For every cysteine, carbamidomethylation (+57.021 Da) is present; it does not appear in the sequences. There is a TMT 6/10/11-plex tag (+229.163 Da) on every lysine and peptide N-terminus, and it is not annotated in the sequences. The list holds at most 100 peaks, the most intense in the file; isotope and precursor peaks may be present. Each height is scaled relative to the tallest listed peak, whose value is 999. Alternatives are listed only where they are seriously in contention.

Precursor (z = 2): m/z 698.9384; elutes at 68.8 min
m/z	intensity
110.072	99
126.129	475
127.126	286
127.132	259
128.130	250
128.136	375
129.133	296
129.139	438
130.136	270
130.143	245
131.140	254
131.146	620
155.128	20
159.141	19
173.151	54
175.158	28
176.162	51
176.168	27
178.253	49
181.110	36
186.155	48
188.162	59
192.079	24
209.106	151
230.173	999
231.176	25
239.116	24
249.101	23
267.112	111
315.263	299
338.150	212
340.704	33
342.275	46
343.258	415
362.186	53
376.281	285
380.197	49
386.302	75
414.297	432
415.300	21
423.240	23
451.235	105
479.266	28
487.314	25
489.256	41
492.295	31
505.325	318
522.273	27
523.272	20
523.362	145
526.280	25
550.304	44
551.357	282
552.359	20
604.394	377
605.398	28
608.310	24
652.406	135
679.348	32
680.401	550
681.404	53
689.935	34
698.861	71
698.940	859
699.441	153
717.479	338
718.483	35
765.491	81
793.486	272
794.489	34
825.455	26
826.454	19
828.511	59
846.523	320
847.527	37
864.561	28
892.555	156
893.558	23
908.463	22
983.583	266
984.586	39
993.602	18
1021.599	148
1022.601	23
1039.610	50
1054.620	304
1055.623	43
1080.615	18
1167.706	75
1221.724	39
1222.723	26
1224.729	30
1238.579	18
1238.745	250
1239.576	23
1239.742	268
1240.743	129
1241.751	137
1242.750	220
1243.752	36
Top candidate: IAHEIVEK (0.99)
PTMs: only the fixed ones
Calculated mass: 1395.8491 Da
Precursor mass error: +9.4 ppm
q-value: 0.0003
Neutral mass: 1395.862 Da
Ion assignments:
y1 376.281
y2 505.325
y3 604.394
y4 717.479
y5 846.523
y6 983.583
y6²⁺ 492.295
y7 1054.620
b1 343.258
b2 414.297
b3 551.357
b4 680.401
b4²⁺ 340.704
b5 793.486
b6 892.555
b7 1021.599
y2-H2O 487.314
y5-H2O 828.511
a1 315.263
a2 386.302
a3 523.362
a4 652.406
a5 765.491
a6 864.561
a7 993.602
precursor-H2O²⁺ 689.935
precursor²⁺ 698.940
internal AH-CO 181.110
internal AH 209.106
internal HE-CO 239.116
internal HE-H2O 249.101
internal HE 267.112
internal AHE 338.150
internal HEI-H2O 362.186
internal HEI 380.197
internal AHEI 451.235
internal HEIV 479.266
imm(H) 110.072
tag ion 230.173
reporter ion 126.129
reporter ion 127.126
reporter ion 127.132
reporter ion 128.130
reporter ion 128.136
reporter ion 129.133
reporter ion 129.139
reporter ion 130.136
reporter ion 130.143
reporter ion 131.140
reporter ion 131.146
tag ion isotope 231.176
b2 isotope 415.300
b3 isotope 552.359
y3 isotope 605.398
b4 isotope 681.404
precursor²⁺ isotope 699.441
y4 isotope 718.483
b5 isotope 794.489
y5 isotope 847.527
b6 isotope 893.558
y6 isotope 984.586
b7 isotope 1022.601
y7 isotope 1055.623

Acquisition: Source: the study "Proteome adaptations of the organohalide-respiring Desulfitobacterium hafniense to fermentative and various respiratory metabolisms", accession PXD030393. Species: Desulfitobacterium hafniense DCB-2. Conditions of this sample: strain: DCB-2; material: cells; extract: OFF-Gel peptide fraction; fraction: 05. Proteolytic enzyme: trypsin. Note that the data were acquired on Orbitrap Fusion Lumos with HCD fragmentation.